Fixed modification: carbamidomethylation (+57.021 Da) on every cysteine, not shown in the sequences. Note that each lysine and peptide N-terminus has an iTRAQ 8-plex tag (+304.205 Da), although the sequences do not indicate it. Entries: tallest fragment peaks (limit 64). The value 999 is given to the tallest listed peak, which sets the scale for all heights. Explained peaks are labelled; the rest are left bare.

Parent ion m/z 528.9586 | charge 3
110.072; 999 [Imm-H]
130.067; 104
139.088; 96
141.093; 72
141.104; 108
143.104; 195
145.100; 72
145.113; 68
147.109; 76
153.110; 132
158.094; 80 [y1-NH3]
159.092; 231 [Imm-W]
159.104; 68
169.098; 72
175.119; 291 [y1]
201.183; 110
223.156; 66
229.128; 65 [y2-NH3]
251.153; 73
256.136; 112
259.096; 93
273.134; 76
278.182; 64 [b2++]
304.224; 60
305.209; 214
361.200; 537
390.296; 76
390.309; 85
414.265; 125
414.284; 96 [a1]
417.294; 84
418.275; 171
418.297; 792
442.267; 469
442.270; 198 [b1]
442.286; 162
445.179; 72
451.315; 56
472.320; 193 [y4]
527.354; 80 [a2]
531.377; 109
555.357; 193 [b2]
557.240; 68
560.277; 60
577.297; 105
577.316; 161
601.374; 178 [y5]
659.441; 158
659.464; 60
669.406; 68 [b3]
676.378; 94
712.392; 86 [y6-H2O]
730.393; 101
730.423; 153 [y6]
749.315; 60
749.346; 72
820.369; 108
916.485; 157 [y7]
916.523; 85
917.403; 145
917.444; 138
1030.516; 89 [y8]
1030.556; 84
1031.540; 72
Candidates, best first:
- HINWEELLAR (confidence 90%)
Mods: only the fixed ones; Elemental formula: C65[13C]7H113N20[15N]O19; Calculated monoisotopic mass: 1583.8727 Da; Precursor error: -11.8 ppm; Share of listed intensity explained: 34%; Bond coverage: 7 of 9; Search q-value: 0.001; Protein match: Ribosomal protein S6 kinase (RPS6KB1, A0ABI7YZP3); Organism: Felis catus; Observed mass: 1583.854 Da

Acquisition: The biological material was derived from Felis catus. Sample conditions: time: 7 days post-infection. The enzyme used for digestion was trypsin. Spectra were acquired on TripleTOF 5600.